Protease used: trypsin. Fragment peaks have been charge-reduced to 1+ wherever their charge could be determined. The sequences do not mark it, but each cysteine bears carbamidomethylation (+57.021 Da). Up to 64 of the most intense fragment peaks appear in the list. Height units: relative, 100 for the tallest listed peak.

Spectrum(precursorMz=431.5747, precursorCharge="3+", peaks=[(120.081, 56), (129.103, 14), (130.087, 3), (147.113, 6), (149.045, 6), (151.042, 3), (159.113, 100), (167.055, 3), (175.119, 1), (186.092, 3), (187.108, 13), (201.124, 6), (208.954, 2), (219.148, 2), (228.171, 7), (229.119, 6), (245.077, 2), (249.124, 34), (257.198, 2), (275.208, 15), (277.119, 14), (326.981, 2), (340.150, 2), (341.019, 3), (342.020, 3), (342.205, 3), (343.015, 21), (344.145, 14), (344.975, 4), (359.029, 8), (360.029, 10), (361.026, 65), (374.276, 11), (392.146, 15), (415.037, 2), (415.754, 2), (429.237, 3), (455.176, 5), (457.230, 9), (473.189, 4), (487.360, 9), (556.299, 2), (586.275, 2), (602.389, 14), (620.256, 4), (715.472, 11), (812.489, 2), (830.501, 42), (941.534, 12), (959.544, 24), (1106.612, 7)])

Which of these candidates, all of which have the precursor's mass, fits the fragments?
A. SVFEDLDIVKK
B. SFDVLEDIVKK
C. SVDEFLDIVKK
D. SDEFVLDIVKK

A

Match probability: 0.99
Labelled peaks: a2 at 159.113, F immonium at 120.081, y7 at 830.501, internal FE-CO at 249.124, y8 at 959.544, internal FED at 392.146, y2 at 275.208, y5 at 602.389, internal FE at 277.119, y1-H2O at 129.103, internal DLD at 344.145, b2 at 187.108, y8-H2O at 941.534, y6 at 715.472, y3 at 374.276, y4 at 487.360, internal DLDI at 457.230, y9 at 1106.612, internal VK at 228.171, y1 at 147.113, internal DL-CO at 201.124, internal DL at 229.119, internal EDLD at 473.189, y1-NH3 at 130.087, internal LDI at 342.205, internal ED at 245.077, y2-H2O at 257.198, y7-H2O at 812.489, y7(2+) at 415.754